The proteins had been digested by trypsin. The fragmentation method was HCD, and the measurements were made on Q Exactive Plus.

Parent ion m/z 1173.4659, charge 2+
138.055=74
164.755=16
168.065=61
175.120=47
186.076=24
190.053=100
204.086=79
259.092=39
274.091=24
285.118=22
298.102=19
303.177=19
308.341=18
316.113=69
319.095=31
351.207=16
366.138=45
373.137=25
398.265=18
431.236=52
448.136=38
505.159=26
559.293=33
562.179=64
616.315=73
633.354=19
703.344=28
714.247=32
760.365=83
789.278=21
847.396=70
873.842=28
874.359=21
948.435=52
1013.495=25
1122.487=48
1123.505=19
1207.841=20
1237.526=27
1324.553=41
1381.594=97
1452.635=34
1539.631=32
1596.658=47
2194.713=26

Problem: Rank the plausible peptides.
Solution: (+42.01)-M(+15.99)EEGGSTGSAGSDSSTSGSGGAQQR
Probability correct: 90%

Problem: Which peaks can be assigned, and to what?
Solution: 190.053 b(1), 1381.594 y(15), 760.365 y(8), 616.315 y(6), 847.396 y(9), 316.113 internal EEG, 562.179 b(5), 431.236 y(3), 948.435 y(10), 1596.658 y(18), 175.120 y(1), 1324.553 y(14), 259.092 internal EE, 448.136 b(3), 1452.635 y(16), 559.293 y(5), 319.095 b(2), 703.344 y(7), 1237.526 y(13), 505.159 b(4), 373.137 internal EEGG, 789.278 b(8)-18, 303.177 y(2), 298.102 internal EEG-18

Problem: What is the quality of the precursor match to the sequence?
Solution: The expected m/z is 1173.4728, making the error -5.8 ppm.

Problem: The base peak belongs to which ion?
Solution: You are looking at b(1) at m/z 190.053, which corresponds to the first residue (M), charge 1+.

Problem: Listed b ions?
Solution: b1, b2, b3, b4 and b5.